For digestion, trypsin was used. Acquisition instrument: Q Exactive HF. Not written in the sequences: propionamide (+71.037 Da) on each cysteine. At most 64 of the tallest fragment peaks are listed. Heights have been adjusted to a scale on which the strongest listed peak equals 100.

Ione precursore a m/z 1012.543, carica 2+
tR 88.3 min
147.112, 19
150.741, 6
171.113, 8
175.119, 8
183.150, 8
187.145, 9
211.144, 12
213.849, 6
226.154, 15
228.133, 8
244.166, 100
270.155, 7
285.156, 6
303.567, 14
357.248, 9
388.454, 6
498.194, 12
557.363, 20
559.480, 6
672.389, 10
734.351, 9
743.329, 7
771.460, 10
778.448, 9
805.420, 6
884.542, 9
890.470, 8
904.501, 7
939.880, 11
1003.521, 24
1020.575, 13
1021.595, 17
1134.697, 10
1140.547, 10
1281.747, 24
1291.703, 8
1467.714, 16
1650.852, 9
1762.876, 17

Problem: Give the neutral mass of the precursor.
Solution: 2023.071 Da, which is the difference m/z − 1.00728 multiplied by 2.

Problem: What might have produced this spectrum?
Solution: ESGNQNIFLHIVDLSLPK (0.99)

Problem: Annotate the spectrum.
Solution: 244.166 [y2], 1281.747 [y11], 557.363 [y5], 147.112 [y1], 1021.595 [y9], 1467.714 [b13], 226.154 [y2-H2O], 498.194 [b5-H2O], 211.144 [internal LP], 771.460 [y7], 672.389 [y6], 1134.697 [y10], 1140.547 [b10], 884.542 [y8], 357.248 [y3], 228.133 [internal NI], 183.150 [internal LP-CO], 743.329 [b7], 904.501 [y16++]

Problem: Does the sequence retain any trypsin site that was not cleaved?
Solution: Count: 0.